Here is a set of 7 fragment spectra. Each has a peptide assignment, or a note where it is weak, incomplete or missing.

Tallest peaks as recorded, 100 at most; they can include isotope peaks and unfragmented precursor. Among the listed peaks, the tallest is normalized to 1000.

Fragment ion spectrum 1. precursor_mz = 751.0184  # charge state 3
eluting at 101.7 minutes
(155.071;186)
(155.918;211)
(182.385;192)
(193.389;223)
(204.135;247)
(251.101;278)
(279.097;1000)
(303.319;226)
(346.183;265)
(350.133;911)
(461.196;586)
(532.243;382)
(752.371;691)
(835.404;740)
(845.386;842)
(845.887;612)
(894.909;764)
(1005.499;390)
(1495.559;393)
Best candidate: YDALVMVDDSHAVGFVGENGR
Confidence: 90%
Not ruled out: none close
Theoretical neutral mass: 2250.0375 Da
Precursor mass error: -1.8 ppm
Measured neutral mass: 2250.033 Da
What each peak is:
- b2, 279.097
- b3, 350.133
- y16 2+, 845.386
- y17 2+, 894.909
- y8, 835.404
- y16 2+ iso1, 845.887
- y10, 1005.499
- y5, 532.243
- a2, 251.101
- y3, 346.183

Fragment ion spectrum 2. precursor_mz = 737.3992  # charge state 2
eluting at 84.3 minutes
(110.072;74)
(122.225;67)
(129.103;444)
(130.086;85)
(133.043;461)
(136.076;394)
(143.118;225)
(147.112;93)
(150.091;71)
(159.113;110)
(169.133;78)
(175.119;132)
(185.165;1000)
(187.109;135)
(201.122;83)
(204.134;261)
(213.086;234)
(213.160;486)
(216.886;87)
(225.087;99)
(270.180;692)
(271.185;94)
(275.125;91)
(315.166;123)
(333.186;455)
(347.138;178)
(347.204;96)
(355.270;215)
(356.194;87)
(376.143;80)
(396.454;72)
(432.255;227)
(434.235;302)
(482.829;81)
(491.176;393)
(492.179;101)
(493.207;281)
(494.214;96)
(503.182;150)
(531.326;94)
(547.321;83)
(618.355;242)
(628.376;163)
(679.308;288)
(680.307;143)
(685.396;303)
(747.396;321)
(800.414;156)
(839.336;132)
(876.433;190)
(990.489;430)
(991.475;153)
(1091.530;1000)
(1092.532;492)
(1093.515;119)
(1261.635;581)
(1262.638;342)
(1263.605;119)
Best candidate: VVAITNEEAISTAR
Confidence: 99%
Not ruled out: none close
Theoretical neutral mass: 1472.7835 Da
Precursor mass error: +0.3 ppm
Measured neutral mass: 1472.784 Da
What each peak is:
- y10, 1091.530
- b3, 270.180
- y10 iso1, 1092.532
- y9, 990.489
- y7, 747.396
- y4, 434.235
- y6, 618.355
- y8, 876.433
- y1, 175.119
- y3, 347.204
- b3 iso1, 271.185
- y5, 547.321

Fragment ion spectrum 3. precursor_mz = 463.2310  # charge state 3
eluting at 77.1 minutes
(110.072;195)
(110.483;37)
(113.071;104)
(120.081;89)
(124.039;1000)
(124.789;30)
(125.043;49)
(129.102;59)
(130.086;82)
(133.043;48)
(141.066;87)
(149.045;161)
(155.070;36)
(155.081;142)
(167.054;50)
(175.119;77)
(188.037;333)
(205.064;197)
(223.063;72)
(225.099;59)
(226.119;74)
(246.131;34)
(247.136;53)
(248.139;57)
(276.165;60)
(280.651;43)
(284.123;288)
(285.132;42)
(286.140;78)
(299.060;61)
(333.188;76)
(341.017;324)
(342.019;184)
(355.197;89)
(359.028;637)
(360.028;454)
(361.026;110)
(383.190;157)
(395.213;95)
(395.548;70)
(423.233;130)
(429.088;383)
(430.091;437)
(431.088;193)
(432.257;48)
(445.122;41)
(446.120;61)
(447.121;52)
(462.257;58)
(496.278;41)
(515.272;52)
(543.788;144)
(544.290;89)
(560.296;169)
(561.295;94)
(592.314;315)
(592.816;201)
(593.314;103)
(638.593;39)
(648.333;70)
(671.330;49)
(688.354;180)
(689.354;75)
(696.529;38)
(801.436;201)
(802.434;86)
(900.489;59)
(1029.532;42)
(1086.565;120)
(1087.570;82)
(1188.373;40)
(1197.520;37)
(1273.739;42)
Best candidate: GM(ox)PGEVLQHFTR
Confidence: 99%
Not ruled out: none close
Theoretical neutral mass: 1386.6714 Da
Precursor mass error: -0.2 ppm
Measured neutral mass: 1386.671 Da
What each peak is:
- y10 2+, 592.314
- int. PGE, 284.123
- y6, 801.436
- y10 2+ iso1, 592.816
- b2, 205.064
- immonium H, 110.072
- y5, 688.354
- y4, 560.296
- int. PGEV, 383.190
- y9 2+, 543.788
- y3, 423.233
- y9, 1086.565
- y10 2+ iso2, 593.314
- y10 3+, 395.213
- y4 iso1, 561.295
- y9 2+ iso1, 544.290
- immonium F, 120.081
- b2-CH4SO, 141.066
- y6 iso1, 802.434
- y9 iso1, 1087.570
- int. GEV, 286.140
- y1, 175.119
- y5 iso1, 689.354
- y10 3+ iso1, 395.548
- y2, 276.165
- y7, 900.489
- y8 2+, 515.272
- y5-NH3, 671.330
- y4 2+, 280.651
- y8, 1029.532
- int. PGEVL, 496.278

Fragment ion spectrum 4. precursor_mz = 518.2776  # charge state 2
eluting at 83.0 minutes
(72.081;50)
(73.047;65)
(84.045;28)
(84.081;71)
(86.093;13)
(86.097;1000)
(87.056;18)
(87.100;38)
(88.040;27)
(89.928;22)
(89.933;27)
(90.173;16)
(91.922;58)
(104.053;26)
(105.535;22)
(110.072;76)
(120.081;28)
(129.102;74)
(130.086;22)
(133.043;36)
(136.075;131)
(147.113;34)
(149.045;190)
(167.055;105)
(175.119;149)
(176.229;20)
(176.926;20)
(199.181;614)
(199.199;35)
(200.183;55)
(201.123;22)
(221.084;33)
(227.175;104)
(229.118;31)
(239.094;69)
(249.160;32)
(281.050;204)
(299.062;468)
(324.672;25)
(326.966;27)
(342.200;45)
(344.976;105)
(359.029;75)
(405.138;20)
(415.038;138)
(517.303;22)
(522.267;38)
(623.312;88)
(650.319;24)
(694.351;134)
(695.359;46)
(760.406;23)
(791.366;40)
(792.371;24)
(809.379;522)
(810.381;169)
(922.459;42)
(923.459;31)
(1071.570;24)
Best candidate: IIDATFAER
Confidence: 99%
Not ruled out: none close
Theoretical neutral mass: 1034.5397 Da
Precursor mass error: +1.0 ppm
Measured neutral mass: 1034.541 Da
What each peak is:
- immonium L/I, 86.097
- a2, 199.181
- y7, 809.379
- y7 iso1, 810.381
- y1, 175.119
- y6, 694.351
- b2, 227.175
- y5, 623.312
- a2 iso1, 200.183
- y6 iso1, 695.359
- b3, 342.200
- y8, 922.459
- y7-H2O, 791.366
- immonium L/I iso1, 87.100
- y4, 522.267
- int. ID, 229.118
- y8 iso1, 923.459
- immonium E-H2O, 84.045
- immonium F, 120.081
- immonium D, 88.040
- y7-H2O iso1, 792.371
- int. ID-CO, 201.123

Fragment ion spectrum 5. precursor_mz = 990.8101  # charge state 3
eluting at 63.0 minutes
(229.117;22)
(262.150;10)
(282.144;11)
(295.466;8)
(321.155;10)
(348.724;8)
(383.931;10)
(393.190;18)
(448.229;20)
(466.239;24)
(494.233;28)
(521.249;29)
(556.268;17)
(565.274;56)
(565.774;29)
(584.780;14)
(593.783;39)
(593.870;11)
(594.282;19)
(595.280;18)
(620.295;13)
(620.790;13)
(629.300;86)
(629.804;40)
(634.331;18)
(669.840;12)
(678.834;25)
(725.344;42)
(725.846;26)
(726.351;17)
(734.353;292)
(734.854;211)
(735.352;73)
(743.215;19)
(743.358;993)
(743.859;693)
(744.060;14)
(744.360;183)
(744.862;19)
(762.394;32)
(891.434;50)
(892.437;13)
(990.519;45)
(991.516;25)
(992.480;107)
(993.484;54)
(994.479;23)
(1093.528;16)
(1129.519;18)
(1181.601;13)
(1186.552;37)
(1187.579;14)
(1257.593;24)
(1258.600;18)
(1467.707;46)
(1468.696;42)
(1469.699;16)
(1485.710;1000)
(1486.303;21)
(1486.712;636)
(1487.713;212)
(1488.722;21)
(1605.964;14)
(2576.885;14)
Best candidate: not identified
Measured neutral mass: 2969.408 Da

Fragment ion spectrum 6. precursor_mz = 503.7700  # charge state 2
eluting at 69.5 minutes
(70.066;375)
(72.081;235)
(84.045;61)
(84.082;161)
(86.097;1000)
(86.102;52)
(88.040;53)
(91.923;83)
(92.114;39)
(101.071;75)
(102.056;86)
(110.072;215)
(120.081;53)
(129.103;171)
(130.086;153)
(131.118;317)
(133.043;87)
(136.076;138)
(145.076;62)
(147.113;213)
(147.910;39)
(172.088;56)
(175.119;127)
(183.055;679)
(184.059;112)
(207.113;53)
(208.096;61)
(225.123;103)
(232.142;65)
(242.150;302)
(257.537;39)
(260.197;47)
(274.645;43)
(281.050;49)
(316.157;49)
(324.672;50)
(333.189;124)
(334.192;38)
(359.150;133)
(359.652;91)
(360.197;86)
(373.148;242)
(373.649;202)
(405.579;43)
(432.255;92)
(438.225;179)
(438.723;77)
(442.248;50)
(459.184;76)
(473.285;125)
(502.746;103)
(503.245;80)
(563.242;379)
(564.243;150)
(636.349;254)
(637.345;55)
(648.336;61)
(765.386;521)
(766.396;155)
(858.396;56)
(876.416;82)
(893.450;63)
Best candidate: LQEYLQGR
Confidence: 99%
Not ruled out: none close
Theoretical neutral mass: 1005.5243 Da
Precursor mass error: +1.1 ppm
Measured neutral mass: 1005.525 Da
What each peak is:
- immonium L/I, 86.097
- y6, 765.386
- b2, 242.150
- y5, 636.349
- y7-H2O 2+, 438.225
- y6 iso1, 766.396
- immonium Y, 136.076
- y1, 175.119
- y4, 473.285
- b2-NH3, 225.123
- y3, 360.197
- immonium E, 102.056
- y7-NH3, 876.416
- y7-H2O 2+ iso1, 438.723
- immonium Q, 101.071
- y2, 232.142
- y7, 893.450
- immonium E-H2O, 84.045

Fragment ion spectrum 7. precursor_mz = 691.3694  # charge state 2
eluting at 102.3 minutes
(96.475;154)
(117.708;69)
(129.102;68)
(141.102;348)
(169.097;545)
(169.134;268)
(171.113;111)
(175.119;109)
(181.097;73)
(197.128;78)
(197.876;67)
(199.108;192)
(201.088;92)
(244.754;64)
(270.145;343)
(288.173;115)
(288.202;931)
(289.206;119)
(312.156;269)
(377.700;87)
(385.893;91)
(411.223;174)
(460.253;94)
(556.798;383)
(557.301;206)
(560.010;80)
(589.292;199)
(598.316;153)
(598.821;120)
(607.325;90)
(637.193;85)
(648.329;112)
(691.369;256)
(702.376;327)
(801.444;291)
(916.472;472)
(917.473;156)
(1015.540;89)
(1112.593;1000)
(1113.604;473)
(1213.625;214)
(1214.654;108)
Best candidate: APTPVDVIEGDIR
Confidence: 99%
Not ruled out: none close
Theoretical neutral mass: 1380.7249 Da
Precursor mass error: -0.5 ppm
Measured neutral mass: 1380.724 Da
What each peak is:
- y10, 1112.593
- y2, 288.202
- b2, 169.097
- y10 iso1, 1113.604
- y8, 916.472
- y10 2+, 556.798
- a2, 141.102
- b3, 270.145
- y6, 702.376
- y7, 801.444
- int. PVD, 312.156
- int. PV-CO, 169.134
- prec 2+, 691.369
- y10 2+ iso1, 557.301
- y5, 589.292
- int. PT, 199.108
- int. PVDV, 411.223
- y8 iso1, 917.473
- y11-H2O 2+, 598.316
- y11-H2O 2+ iso1, 598.821
- y2 iso1, 289.206
- int. PT-CO, 171.113
- y1, 175.119
- y4, 460.253
- y11 2+, 607.325
- y9, 1015.540
- int. PV, 197.128
- int. PT-H2O, 181.097

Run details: Protease used: trypsin. MS/MS on Q Exactive, fragmentation by HCD.